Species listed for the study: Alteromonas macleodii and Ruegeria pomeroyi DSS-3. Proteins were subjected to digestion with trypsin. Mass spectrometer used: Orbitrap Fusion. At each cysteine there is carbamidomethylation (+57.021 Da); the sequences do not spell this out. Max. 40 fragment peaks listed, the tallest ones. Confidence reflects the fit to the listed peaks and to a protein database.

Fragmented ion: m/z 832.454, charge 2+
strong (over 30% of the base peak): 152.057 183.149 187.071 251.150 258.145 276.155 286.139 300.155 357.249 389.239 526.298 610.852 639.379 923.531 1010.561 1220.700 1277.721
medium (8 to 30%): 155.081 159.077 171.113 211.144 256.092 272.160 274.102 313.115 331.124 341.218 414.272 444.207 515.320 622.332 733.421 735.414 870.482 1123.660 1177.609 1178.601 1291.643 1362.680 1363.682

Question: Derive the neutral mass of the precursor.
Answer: (m/z − 1.00728) × 2 = 1662.893 Da.

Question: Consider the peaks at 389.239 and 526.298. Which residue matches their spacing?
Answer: The gap amounts to 137.059; the matching residue is histidine (H) at residue mass 137.059.

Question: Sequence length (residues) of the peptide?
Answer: Residues: 16.

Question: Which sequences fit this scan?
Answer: IGDTGPLSGQVIHIEK
Assignment confidence: 0.99

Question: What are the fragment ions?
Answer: 155.08 is int(GP) | 159.08 is int(TG) | 171.11 is b2 | 183.15 is int(PL-CO) | 211.14 is int(PL) | 251.15 is int(IH) | 256.09 is int(GDT-H2O) | 258.15 is a3 | 274.10 is int(GDT) | 276.16 is y2 | 286.14 is b3 | 331.12 is int(GDTG) | 341.22 is int(QVI) | 389.24 is y3 | 444.21 is b5 | 526.30 is y4 | 610.85 is y11^2 | 639.38 is y5 | 923.53 is y8 | 1010.56 is y9 | 1220.70 is y11 | 1277.72 is y12

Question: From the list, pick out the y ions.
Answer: y2, y3, y4, y5, y8, y9, y11 and y12.